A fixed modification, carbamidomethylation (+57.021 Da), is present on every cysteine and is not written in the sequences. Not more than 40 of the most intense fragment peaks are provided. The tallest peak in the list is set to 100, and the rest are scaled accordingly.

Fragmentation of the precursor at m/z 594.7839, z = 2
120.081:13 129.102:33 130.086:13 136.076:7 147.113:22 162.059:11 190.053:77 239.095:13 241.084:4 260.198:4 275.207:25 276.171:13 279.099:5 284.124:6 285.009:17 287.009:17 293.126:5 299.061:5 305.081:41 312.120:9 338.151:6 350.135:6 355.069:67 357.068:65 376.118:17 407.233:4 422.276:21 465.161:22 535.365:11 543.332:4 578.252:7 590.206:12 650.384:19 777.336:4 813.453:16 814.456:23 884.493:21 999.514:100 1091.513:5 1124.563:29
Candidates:
1. [Acetyl]-M[Oxidation]DAYDIFKK [99%]
Formula: C54H81N11O17S
Theoretical neutral mass: 1187.5533 Da
Explained intensity: 65%
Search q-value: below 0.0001
Ions assigned: 120.08 imm F | 129.10 y1-H2O | 130.09 y1-NH3 | 136.08 imm Y | 147.11 y1 | 162.06 a1 | 190.05 b1 | 241.08 b2-CH4SO | 275.21 y2 | 276.17 int(FK) | 279.10 int(YD) | 305.08 b2 | 312.12 b3-CH4SO | 350.14 int(DAY) | 376.12 b3 | 407.23 y6++ | 422.28 y3 | 465.16 int(DAYD) | 535.37 y4 | 590.21 b5-CH4SO | 650.38 y5 | 813.45 y6 | 884.49 y7 | 999.51 y8

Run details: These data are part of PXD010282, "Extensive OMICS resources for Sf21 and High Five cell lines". Species in the dataset: Spodoptera frugiperda and Trichoplusia ni. The sample: strain: High Five; material: cells; extract: tryptic peptides, high pH reversed-phase prefractionated; method: MaxQuant Andromeda peak list, HCD FTMS. Proteolytic enzyme: trypsin. Peaks come from MaxQuant's processed lists, in which most multiply charged fragments are given as 1+.